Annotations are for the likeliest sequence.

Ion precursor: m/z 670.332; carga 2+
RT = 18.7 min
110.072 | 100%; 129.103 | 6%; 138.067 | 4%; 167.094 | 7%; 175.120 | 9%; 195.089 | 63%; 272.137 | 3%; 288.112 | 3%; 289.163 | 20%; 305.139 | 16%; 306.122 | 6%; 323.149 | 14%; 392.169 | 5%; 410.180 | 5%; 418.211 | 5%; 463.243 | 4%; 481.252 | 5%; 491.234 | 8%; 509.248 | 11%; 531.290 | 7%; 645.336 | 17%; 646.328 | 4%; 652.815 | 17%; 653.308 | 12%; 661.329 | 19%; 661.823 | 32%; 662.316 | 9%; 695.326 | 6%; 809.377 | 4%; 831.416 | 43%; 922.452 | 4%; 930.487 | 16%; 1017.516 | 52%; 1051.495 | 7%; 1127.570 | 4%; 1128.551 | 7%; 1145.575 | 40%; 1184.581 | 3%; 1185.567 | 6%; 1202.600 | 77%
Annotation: 175.120 is y1 +R; 289.163 is y2 +N; 418.211 is y3 +E; 531.290 is y4 +L; 645.336 is y5 +N; 831.416 is y6 +W; 930.487 is y7 +V; 1017.516 is y8 +S; 1145.575 is y9 +Q; 1202.600 is y10 +G; 195.089 is b2 +HG; 323.149 is b3 +Q; 410.180 is b4 +S; 509.248 is b5 +V; 695.326 is b6 +W; 809.377 is b7 +N; 922.452 is b8 +L; 1051.495 is b9 +E; 272.137 is y2-NH3; 1127.570 is y9-H2O; 1128.551 is y9-NH3; 1184.581 is y10-H2O; 1185.567 is y10-NH3; 305.139 is b3-H2O; 306.122 is b3-NH3; 392.169 is b4-H2O; 491.234 is b5-H2O; 167.094 is a2; 481.252 is a5; 661.329 is prec-H2O 2+; 661.823 is prec-NH3 2+; 110.072 is immonium H
Peptide candidates: {"HGQSVWNLENR": 0.99}
Formula: C57H86N20O18; Monoisotopic mass: 1338.6429 Da; Intensity explained: 91%; Neutral mass: 1338.649 Da; Residues the ladder does not order: none

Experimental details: Recorded for this sample: material: cells; genotype: wild type; treatment: electron donor: ethanol; dose: 20 mM; medium: sulfate basal medium with cobalt and vitamin B12; time: mid-exponential phase. Proteolysis: trypsin. The measurements used Orbitrap Exploris 480 as the mass spectrometer and HCD for fragmentation.